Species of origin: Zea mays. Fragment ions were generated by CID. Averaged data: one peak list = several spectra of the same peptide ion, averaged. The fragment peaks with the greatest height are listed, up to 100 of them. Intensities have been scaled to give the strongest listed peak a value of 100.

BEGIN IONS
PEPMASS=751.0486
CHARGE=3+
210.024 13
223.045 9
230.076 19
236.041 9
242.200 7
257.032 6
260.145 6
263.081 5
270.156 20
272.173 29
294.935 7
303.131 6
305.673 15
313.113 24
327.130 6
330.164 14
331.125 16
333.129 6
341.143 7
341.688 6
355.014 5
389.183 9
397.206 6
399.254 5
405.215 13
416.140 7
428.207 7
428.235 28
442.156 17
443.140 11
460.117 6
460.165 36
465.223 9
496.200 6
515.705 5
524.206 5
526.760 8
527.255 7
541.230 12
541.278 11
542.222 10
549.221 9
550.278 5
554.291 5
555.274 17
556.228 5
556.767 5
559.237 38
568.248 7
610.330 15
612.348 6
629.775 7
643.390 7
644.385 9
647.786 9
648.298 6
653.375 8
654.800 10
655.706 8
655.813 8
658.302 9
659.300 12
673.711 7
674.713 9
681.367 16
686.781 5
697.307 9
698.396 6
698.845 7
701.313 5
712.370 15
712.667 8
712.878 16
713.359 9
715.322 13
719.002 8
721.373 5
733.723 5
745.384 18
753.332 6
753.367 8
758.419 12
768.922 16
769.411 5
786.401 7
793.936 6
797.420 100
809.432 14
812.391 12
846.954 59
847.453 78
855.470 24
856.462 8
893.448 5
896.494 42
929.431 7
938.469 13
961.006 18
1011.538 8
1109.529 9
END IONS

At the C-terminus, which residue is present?
R (arginine).

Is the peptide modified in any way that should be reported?
None to report.

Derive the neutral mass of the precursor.
2250.124 Da, the result of (m/z minus 1.00728) times 3.

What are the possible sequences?
DNTEVVGIDRAPEPDGGGVVVR, confident, 99%

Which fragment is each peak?
- y7, 643.39
- y8 +D, 758.42
- y9 +P, 855.47
- y9++, 428.24
- y11++ +PE, 541.28
- y14++ +DRA, 712.37
- y15++ +I, 768.92
- y16++ +G, 797.42
- y17++ +V, 846.95
- y18++ +V, 896.49
- y19++ +E, 961.01
- y20++ +T, 1011.54
- b2 +DN, 230.08
- b3 +T, 331.13
- b4 +E, 460.17
- b5 +V, 559.24
- b6 +V, 658.30
- b7 +G, 715.32
- b10++ +IDR, 550.28
- b13++ +APE, 698.85
- b3-H2O, 313.11
- b4-H2O, 442.16
- b4-NH3, 443.14
- b5-H2O, 541.23
- b5-NH3, 542.22
- b7-H2O, 697.31
- a3, 303.13
- p-NH3+++, 745.38
- internal PDGG, 327.13
- internal TEV, 330.16
- internal PEPDG, 496.20
- y14++ isotope, 712.88
- y15++ isotope, 769.41
- y17++ isotope, 847.45
- y9 isotope, 856.46

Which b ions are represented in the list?
b2, b3, b4, b5, b6, b7, b10 and b13.

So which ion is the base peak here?
Ion y16++ is the peak at m/z 797.420: the last 16 residues (GIDRAPEPDGGGVVVR), charge 2+.

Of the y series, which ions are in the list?
y7, y8, y9, y11, y14, y15, y16, y17, y18, y19 and y20.